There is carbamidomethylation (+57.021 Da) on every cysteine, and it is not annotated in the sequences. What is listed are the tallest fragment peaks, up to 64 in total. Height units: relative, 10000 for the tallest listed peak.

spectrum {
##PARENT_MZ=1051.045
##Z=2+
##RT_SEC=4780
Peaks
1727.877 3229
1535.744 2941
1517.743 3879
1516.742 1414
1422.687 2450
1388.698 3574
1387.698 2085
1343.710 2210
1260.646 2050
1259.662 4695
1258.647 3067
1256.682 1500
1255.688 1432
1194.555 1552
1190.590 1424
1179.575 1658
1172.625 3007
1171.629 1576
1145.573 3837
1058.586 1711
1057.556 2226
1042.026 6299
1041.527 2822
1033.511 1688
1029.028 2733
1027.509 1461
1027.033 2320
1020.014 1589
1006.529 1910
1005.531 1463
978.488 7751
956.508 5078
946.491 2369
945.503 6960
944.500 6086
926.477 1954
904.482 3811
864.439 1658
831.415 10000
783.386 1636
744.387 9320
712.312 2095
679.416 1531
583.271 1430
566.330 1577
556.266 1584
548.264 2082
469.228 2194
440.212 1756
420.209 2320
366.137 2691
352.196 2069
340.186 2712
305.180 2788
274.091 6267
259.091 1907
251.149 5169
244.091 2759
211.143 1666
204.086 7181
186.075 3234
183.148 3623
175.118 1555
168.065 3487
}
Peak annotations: y9+ (956.51), y11+ (1194.56), y13+ (1422.69), y14+ (1535.74), b2+ (251.15), b3+ (352.20), b5+ (566.33), b6+ (679.42), b10+ (1145.57), y14-H2O+ (1517.74), parent-H2O++ (1042.03)
Peptide call: LHTTLLDITDPQSVQQAAK plus a sodium ion in place of a proton (+21.982 Da), site not determined
Match confidence: low
Could also be: -
Precursor neutral mass: 2100.075 Da

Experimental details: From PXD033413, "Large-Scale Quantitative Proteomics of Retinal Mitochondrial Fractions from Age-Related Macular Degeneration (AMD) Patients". Sample origin: Homo sapiens. Peptides were produced with trypsin as the protease. Data were collected on Orbitrap Fusion Lumos.